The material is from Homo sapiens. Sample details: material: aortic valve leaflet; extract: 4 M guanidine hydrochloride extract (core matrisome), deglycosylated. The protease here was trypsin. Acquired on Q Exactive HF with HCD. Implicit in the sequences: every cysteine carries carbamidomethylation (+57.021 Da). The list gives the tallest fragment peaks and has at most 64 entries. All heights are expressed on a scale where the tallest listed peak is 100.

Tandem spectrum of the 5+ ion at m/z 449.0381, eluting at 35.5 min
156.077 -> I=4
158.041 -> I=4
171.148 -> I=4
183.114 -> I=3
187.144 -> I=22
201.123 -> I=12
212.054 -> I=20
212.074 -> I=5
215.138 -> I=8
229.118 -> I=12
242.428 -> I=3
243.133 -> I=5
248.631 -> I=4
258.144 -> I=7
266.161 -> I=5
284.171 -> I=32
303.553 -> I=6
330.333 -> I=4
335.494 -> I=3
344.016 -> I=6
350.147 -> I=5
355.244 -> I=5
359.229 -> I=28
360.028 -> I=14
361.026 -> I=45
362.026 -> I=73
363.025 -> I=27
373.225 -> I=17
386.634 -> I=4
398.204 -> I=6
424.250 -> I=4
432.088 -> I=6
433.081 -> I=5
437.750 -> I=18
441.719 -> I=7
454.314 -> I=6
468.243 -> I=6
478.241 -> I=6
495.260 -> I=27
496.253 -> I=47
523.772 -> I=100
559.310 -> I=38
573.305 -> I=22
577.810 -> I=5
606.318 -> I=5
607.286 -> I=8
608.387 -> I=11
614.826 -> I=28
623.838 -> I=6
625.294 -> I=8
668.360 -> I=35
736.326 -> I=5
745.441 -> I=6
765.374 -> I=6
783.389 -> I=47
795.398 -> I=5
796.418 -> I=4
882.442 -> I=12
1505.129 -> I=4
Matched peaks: 171.15 a2; 183.11 internal-VT-18; 187.14 internal-TI-28; 201.12 internal-VT; 215.14 internal-TI; 243.13 internal-LE; 248.63 y4(2+); 258.14 internal-GVT; 266.16 y2-18; 284.17 y2; 350.15 internal-PDH; 355.24 b3; 373.23 b7(2+); 398.20 y7(2+); 437.75 b8(2+); 441.72 y8(2+); 454.31 b4; 478.24 y4-18; 495.26 b9(2+); 496.25 y4; 523.77 b10(2+); 573.31 b11(2+); 607.29 y5-18; 608.39 b6; 614.83 b12-18(2+); 623.84 b12(2+); 625.29 y5; 745.44 b7; 795.40 y7; 882.44 y8
Candidate: VVRVPGHEDGVTISGLEPDHK
Posterior probability: 99%
Mods: none
Precursor mass error: -0.4 ppm
Explained intensity: 51%
Bond coverage: 14 of 20
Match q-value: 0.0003
Organism: Homo sapiens
Precursor neutral mass: 2240.154 Da
Order taken from the database: V1-R3, P5-G6, G15-L16, P18-D19, H20-K21